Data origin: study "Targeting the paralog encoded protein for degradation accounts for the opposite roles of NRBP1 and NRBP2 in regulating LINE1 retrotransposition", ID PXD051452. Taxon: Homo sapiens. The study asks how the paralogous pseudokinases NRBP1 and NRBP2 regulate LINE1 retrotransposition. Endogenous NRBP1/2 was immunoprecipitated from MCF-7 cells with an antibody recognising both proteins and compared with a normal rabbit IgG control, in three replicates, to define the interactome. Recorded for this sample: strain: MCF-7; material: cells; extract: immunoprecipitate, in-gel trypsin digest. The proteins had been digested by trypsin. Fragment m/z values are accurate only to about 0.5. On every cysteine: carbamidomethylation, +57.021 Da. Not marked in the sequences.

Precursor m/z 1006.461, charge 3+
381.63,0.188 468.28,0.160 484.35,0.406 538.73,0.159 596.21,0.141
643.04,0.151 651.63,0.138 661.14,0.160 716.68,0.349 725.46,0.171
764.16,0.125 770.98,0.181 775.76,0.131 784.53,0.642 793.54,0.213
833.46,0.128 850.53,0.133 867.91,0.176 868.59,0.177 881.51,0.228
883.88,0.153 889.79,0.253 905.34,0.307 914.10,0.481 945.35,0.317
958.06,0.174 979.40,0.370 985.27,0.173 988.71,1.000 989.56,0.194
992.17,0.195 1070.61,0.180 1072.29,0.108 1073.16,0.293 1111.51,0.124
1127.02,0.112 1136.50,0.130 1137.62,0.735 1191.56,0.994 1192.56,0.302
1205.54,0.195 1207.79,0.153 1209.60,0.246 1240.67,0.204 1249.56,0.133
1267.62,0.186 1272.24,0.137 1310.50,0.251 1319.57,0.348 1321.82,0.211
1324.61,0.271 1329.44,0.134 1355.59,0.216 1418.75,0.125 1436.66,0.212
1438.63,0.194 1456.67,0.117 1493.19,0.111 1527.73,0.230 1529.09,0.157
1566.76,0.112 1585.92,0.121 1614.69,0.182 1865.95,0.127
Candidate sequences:
1. (+26.02)-LLDRNQDETEDTELQGM(+15.99)NEYLSSFK [likely]
Assigned peaks: 468.28 = y4, 596.21 = y10^2+, 716.68 = y12^2+, 784.53 = b13-H2O^2+, 793.54 = b13^2+, 881.51 = b7, 889.79 = y15^2+, 914.10 = b15^2+, 1073.16 = b18^2+, 1111.51 = b9, 1137.62 = b19^2+, 1191.56 = y10, 1192.56 = y10 isotope, 1240.67 = b10, 1319.57 = y11, 1355.59 = b11, 1438.63 = b12-H2O, 1456.67 = b12